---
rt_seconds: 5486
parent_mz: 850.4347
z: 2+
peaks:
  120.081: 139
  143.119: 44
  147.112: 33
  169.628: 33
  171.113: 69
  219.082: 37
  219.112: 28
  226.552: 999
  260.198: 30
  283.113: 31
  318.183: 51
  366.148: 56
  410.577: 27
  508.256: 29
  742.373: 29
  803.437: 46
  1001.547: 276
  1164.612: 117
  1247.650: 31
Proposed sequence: VAFAM[+15.9949]YPTSIDDLLK [secure, 99%]
Modified residues: oxidation on M5
Elemental formula: C78H122N16O24S
Precursor mass error: +0.6 ppm
Matched intensity: 42%
Bonds covered: 7 of 14
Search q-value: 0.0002
Measured neutral mass: 1698.855 Da
Peak assignments: 147.112: y1+ +K, 260.198: y2+ +L, 803.437: y7+, 1001.547: y9+ +PT, 1164.612: y10+ +Y, 171.113: b2+ +VA, 318.183: b3+ +F, 1247.650: y11-CH4SO+, 143.119: a2+, 366.148: internal FAM[+15.9949], 120.081: Imm-F

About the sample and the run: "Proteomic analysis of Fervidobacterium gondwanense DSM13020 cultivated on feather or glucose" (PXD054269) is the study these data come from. Organism: Fervidobacterium gondwanense DSM 13020. Conditions of this sample: strain: DSM 13020; genome: CP126501. Digestion of the proteins employed trypsin. The peptides were measured on Orbitrap Exploris 480.